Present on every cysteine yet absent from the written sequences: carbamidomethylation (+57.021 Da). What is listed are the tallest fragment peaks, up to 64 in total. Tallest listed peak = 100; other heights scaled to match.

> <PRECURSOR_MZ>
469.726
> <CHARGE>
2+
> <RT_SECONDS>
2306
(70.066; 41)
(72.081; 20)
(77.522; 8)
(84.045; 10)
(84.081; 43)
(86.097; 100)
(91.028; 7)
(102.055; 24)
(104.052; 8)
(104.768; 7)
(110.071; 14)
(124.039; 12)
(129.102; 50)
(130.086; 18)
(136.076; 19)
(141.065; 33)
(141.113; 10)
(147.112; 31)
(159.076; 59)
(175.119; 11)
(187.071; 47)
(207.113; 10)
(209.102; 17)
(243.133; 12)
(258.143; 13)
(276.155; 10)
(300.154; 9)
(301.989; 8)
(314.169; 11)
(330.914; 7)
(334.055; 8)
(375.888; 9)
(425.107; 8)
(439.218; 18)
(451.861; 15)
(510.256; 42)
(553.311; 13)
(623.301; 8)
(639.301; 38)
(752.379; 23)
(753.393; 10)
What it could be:
1) GELEAYEK (very strong, 99%)
Modified residues: none; Share of listed intensity explained: 67%; Cleavages seen: 6 of 7; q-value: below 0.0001; From protein: Bifunctional cytochrome P450/NADPH--P450 reductase (BATR1942_01195, A0ABN3Z921); Residues: 959-966; Taxon: Bacillus atrophaeus
Ions assigned: immonium E-H2O at 84.045; immonium K-NH3 at 84.081; immonium L/I at 86.097; immonium E at 102.055; y1-H2O at 129.102; y1-NH3 at 130.086; immonium Y at 136.076; y1 at 147.112; a2 at 159.076; b2 at 187.071; internal EL at 243.133; y2-H2O at 258.143; y2 at 276.155; b3 at 300.154; internal LEA at 314.169; y3 at 439.218; y4 at 510.256; y5 at 639.301; y6 at 752.379

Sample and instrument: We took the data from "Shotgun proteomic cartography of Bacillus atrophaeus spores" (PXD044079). The biological source of the sample is Bacillus atrophaeus ATCC 9372. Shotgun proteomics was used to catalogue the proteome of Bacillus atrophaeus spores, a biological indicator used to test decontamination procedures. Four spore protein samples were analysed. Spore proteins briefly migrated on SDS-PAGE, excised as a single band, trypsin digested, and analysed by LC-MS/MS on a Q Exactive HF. Sample conditions: strain: ATCC 9372; material: spores; extract: SDS-PAGE single band, trypsin digest. The proteins were cleaved with trypsin. The mass spectrometer was Q Exactive HF.